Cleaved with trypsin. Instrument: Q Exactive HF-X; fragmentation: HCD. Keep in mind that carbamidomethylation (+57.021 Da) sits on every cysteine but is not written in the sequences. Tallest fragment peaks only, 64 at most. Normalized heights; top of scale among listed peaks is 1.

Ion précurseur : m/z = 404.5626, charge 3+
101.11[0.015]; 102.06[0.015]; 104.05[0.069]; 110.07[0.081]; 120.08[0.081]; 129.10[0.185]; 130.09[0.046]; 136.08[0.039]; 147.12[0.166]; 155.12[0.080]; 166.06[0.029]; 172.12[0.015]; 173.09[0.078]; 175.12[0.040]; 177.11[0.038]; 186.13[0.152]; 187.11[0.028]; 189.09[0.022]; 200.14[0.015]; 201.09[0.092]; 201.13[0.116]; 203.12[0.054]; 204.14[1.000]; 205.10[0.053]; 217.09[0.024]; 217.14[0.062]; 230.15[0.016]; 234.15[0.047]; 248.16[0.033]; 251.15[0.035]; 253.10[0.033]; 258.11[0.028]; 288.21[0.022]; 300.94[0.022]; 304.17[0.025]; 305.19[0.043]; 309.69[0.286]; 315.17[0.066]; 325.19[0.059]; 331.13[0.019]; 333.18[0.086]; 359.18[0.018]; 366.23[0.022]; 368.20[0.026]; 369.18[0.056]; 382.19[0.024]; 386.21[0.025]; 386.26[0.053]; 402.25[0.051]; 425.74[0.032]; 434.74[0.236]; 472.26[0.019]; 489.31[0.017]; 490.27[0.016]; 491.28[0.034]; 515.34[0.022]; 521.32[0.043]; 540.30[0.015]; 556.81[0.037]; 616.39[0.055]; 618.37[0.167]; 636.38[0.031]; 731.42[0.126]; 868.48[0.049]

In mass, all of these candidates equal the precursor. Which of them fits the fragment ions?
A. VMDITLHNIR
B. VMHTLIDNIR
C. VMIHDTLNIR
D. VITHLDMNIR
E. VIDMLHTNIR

Chosen: C (VMIHDTLNIR). b and y ions matched: 5 for A, 5 for B, 10 for C, 4 for D and 4 for E.

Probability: 0.99
Fragment ions: 175.12 is y1+ +R | 288.21 is y2+ +I | 402.25 is y3+ +N | 515.34 is y4+ +L | 616.39 is y5+ +T | 731.42 is y6+ +D | 868.48 is y7+ +H | 434.74 is y7++ | 491.28 is y8++ +I | 556.81 is y9++ +M | 425.74 is y7-H2O++ | 203.12 is a2+ | 104.05 is Imm-M | 110.07 is Imm-H